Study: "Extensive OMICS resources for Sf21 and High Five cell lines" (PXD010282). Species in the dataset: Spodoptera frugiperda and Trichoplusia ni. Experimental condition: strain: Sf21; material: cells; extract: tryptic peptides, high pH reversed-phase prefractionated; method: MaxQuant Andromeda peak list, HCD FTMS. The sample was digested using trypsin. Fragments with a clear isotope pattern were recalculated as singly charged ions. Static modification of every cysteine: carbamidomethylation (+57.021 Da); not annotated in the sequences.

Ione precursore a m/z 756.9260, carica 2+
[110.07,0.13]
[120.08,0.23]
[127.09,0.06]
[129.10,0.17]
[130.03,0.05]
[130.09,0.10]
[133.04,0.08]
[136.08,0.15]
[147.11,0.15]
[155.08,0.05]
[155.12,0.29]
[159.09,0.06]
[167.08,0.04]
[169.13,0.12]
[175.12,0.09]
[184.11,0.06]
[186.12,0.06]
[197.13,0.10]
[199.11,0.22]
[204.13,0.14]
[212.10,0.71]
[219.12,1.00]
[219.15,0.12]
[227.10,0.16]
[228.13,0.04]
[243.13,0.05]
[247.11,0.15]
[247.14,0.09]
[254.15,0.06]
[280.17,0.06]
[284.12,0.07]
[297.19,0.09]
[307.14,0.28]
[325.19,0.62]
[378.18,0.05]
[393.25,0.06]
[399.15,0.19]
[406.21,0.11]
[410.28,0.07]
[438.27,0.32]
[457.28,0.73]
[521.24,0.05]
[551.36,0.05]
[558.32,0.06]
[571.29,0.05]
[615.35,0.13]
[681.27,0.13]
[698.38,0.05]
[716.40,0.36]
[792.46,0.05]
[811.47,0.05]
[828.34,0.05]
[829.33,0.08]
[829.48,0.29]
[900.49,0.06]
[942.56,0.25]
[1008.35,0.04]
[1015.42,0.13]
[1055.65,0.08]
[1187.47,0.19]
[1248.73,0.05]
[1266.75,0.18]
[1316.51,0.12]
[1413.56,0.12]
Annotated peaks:
147.11  y1
204.13  y2
457.28  y5
558.32  y6
615.35  y7
716.40  y8
829.48  y9
942.56  y10
1055.65  y11
1266.75  y13
247.11  b2
571.29  b5
129.10  y1-H2O
130.09  y1-NH3
186.12  y2-H2O
698.38  y8-H2O
811.47  y9-H2O
1248.73  y13-H2O
280.17  b3-CH4SO
219.12  a2
254.15  int. PGV
325.19  int. PNI
438.27  int. PNIL
551.36  int. PNILI
Putative IDs:
  M[Oxidation]VPNILITGTPGVGK (0.99)
Modifications: oxidation on M1
Formula: C67H117N17O20S
Calculated mass: 1511.8382 Da
Precursor error: -0.5 ppm
Bond coverage: 10 of 14
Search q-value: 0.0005
Source protein: Adenylate kinase isoenzyme 6 homolog (LOC118272098, A0A9R0D8H6)
Organism: Spodoptera frugiperda
Measured neutral mass: 1511.837 Da
Residues whose order the peaks leave open: M1-V2, P3-N4, P11-V13